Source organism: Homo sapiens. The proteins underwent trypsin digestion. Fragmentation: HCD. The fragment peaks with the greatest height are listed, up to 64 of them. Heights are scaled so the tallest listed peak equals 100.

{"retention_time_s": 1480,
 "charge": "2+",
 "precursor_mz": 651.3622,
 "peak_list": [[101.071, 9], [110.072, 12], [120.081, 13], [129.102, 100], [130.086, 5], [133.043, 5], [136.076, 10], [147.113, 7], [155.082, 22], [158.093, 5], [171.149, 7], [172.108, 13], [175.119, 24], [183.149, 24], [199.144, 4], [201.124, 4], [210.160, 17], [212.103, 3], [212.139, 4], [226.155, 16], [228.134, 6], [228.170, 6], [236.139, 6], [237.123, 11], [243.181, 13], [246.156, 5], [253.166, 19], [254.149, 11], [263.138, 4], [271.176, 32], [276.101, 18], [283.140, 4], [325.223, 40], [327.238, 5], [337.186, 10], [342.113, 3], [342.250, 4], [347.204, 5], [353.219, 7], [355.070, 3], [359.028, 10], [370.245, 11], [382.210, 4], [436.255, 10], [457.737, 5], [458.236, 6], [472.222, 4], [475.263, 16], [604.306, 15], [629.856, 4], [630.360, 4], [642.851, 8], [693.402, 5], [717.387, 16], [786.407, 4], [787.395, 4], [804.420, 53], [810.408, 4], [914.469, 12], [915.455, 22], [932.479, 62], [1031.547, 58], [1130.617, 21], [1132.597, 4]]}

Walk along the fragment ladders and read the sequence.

A precursor at m/z 651.3622 with charge 2+ means a neutral mass of 1300.710 Da.

y ions read from the C-terminal end; the starting point is water plus a proton (19.018):
y1 175.119: +156.101 = R
y2 246.156: +71.037 = A
y3 347.204: +101.048 = T
y4 475.263: +128.059 = Q
y5 604.306: +129.043 = E
y6 717.387: +113.081 = L/I
y7 804.420: +87.033 = S
y8 932.479: +128.059 = Q
y9 1031.547: +99.068 = V
y10 1130.617: +99.070 = V
What is left from the last y ion to MH+: 171.10 = K with the terminal +43.01

b series, N-terminal end first, starting from the mass of a proton (1.007):
b1 172.108: +171.101 = K with the terminal +43.01
b2 271.176: +99.068 = V
b3 370.245: +99.069 = V

Peptide match (carb)-KVVQSLEQTAR; calc. mass 1300.710 Da. Telling L from I takes more than these masses.

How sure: 0.99
Assigned peaks: 101.07: imm Q | 158.09: y1-NH3 | 171.15: int(VV-CO) | 172.11: b1 | 175.12: y1 | 199.14: int(VV) | 201.12: int(SL) | 228.13: int(VQ) | 243.18: a2 | 246.16: y2 | 253.17: b2-H2O | 254.15: b2-NH3 | 271.18: b2 | 342.25: a3 | 347.20: y3 | 353.22: b3-NH3 | 370.25: b3 | 457.74: y8-H2O(2+) | 458.24: y4-NH3 | 475.26: y4 | 604.31: y5 | 642.85: parent-NH3(2+) | 717.39: y6 | 786.41: y7-H2O | 787.40: y7-NH3 | 804.42: y7 | 914.47: y8-H2O | 915.46: y8-NH3 | 932.48: y8 | 1031.55: y9 | 1130.62: y10